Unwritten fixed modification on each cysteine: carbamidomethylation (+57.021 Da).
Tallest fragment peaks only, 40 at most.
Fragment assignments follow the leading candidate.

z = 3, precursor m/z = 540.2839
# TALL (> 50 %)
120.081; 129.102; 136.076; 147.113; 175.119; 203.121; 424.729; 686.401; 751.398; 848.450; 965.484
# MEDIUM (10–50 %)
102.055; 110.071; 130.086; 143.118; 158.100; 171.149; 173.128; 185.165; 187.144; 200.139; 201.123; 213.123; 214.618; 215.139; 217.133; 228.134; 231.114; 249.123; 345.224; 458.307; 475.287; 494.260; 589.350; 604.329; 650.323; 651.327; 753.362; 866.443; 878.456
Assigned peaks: 175.119: y1 +R | 345.224: y3 +IG | 458.307: y4 +I | 589.350: y5 +M | 686.401: y6 +P | 228.134: b2 +NI | 231.114: b4-H2O^2 | 200.139: a2 | 102.055: E immonium | 110.071: H immonium
Plausible peptides:
1. NINHPEVEPMIIGR	fairly high
Modified residues: none; Chemical formula: C70H115N21O21S; Mass error: +0.1 ppm; Intensity explained: 23%; Backbone bonds with an ion: 6 of 13; Cleavage: one end was not made by the enzyme; Order not shown by the fragments: N1-I2, N3-E8, I12-G13

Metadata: Metaproteogenomic study of filamentous chemosynthetic microbial biofilms at a shallow-water CO2/H2S gas vent, comparing a young biofilm (grown 4 days on glass slides) with an established filament community on rocks. One sample of each stage was analysed by label-free metaproteomics, with metagenomes used for protein identification. Sample conditions: organism: microbial mat metagenome (Epsilon- and Gammaproteobacteria); material: filamentous microbial biofilm; setting: shallow-water marine gas vent, about 3 m depth; extract: total protein, Laemmli buffer and urea, in-gel trypsin digest; method: label-free nanoLC-MS/MS, C18, Q Exactive HF, data-dependent acquisition. Digest: trypsin.